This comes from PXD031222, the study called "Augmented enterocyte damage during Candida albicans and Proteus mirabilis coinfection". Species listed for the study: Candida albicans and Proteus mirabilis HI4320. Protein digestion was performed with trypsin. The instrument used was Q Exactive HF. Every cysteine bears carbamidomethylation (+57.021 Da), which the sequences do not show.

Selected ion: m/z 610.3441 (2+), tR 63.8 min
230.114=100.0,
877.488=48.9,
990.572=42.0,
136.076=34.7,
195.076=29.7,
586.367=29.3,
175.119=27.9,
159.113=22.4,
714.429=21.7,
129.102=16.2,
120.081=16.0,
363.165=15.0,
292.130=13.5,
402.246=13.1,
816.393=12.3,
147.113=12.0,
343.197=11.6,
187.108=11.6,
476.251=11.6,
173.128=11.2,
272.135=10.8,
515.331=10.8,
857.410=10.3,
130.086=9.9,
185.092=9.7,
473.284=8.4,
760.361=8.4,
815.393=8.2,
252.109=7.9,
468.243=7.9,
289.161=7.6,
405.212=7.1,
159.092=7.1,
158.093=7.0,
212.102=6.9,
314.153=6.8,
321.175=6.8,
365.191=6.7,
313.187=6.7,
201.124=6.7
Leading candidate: TQIYQAIINR, 99%
Modified residues: none
Calculated mass: 1218.6721 Da
Precursor mass error: +1.3 ppm
Share of listed intensity explained: 64%
Protein match: Pyruvate dehydrogenase complex repressor (pdhR, B4F0Y9)
Location: 203-212
Measured neutral mass: 1218.674 Da
Stretches of unproven order: T1-Q2
Assignments:
- 136.076: Y immonium
- 158.093: y1-NH3
- 175.119: y1
- 212.102: b2-H2O
- 230.114: b2
- 272.135: y2-NH3
- 289.161: y2
- 292.130: int(YQ)
- 313.187: int(QAI)
- 343.197: b3
- 363.165: int(YQA)
- 402.246: y3
- 405.212: int(QIY)
- 476.251: int(IYQA)
- 515.331: y4
- 586.367: y5
- 714.429: y6
- 877.488: y7
- 990.572: y8